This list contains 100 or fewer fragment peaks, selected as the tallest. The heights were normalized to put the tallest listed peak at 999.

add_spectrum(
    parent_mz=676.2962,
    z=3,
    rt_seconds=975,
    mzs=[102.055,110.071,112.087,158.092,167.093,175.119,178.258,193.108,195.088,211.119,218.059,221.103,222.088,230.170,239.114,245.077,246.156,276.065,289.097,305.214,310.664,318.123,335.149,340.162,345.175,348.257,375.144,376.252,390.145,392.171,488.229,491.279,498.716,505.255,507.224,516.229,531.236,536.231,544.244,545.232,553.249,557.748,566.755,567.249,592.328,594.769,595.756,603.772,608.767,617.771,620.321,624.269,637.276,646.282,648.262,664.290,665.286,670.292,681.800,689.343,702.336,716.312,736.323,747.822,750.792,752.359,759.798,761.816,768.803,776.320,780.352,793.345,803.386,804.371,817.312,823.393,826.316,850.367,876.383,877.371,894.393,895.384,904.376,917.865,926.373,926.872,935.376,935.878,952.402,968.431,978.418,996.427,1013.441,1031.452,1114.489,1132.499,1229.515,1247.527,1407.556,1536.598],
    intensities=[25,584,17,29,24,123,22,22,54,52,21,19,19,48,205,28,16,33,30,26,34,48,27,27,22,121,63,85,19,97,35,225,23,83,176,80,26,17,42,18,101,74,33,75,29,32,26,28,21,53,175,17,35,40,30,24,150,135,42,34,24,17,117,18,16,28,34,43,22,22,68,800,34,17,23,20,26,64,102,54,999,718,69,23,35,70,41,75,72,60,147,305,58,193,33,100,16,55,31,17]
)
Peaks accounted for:
m/z 175.119: y(1)
m/z 335.149: y(2)
m/z 392.171: y(3)
m/z 505.255: y(4)
m/z 665.286: y(5)
m/z 736.323: y(6)
m/z 793.345: y(7)
m/z 894.393: y(8)
m/z 1031.452: y(9)
m/z 516.229: y(9)++
m/z 1132.499: y(10)
m/z 566.755: y(10)++
m/z 1247.527: y(11)
m/z 624.269: y(11)++
m/z 1407.556: y(12)
m/z 1536.598: y(13)
m/z 768.803: y(13)++
m/z 826.316: y(14)++
m/z 376.252: b(1)
m/z 491.279: b(2)
m/z 620.321: b(3)
m/z 780.352: b(4)
m/z 895.384: b(5)
m/z 996.427: b(6)
m/z 567.249: b(7)++
m/z 617.771: b(8)++
m/z 646.282: b(9)++
m/z 681.800: b(10)++
m/z 761.816: b(11)++
m/z 158.092: y(1)-NH3
m/z 318.123: y(2)-NH3
m/z 375.144: y(3)-NH3
m/z 488.229: y(4)-NH3
m/z 648.262: y(5)-NH3
m/z 776.320: y(7)-NH3
m/z 876.383: y(8)-H2O
m/z 1013.441: y(9)-H2O
m/z 507.224: y(9)-H2O++
m/z 1114.489: y(10)-H2O
m/z 557.748: y(10)-H2O++
m/z 1229.515: y(11)-H2O
m/z 759.798: y(13)-H2O++
m/z 817.312: y(14)-H2O++
m/z 877.371: b(5)-H2O
m/z 978.418: b(6)-H2O
m/z 608.767: b(8)-H2O++
m/z 637.276: b(9)-H2O++
m/z 348.257: a(1)
m/z 592.328: a(3)
m/z 752.359: a(4)
m/z 968.431: a(6)
m/z 670.292: prec-H2O+++
m/z 211.119: int. TH-CO
m/z 218.059: int. GC(+57.02)
m/z 221.103: int. TH-H2O
m/z 239.114: int. TH
m/z 245.077: int. DE
m/z 276.065: int. C(+57.02)D
m/z 289.097: int. GAC(+57.02)
m/z 340.162: int. THT
m/z 390.145: int. TGAC(+57.02)
m/z 102.055: Imm-E
m/z 110.071: Imm-H
m/z 112.087: Imm-R-NH3
m/z 305.214: tag ion
Call: (+304.21)-ADEC(+57.02)DTHTGAC(+57.02)LGC(+57.02)R (0.99)
Modified residues: a TMTpro tag on the N-terminus, carbamidomethylation on C4, carbamidomethylation on C11 and carbamidomethylation on C14
Mass error: +2.0 ppm
Intensity explained: 86%
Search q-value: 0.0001
Source protein: Laminin subunit beta-2 (Lamb2, Q61292)
Position in protein: 884-898
Precursor neutral mass: 2025.867 Da
Residues whose order the peaks leave open: none

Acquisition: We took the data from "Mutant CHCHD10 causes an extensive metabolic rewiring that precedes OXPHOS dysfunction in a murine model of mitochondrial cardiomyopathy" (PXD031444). Biological source: Mus musculus. Peptides were generated by digestion with trypsin. Acquisition: HCD on Orbitrap Fusion Lumos.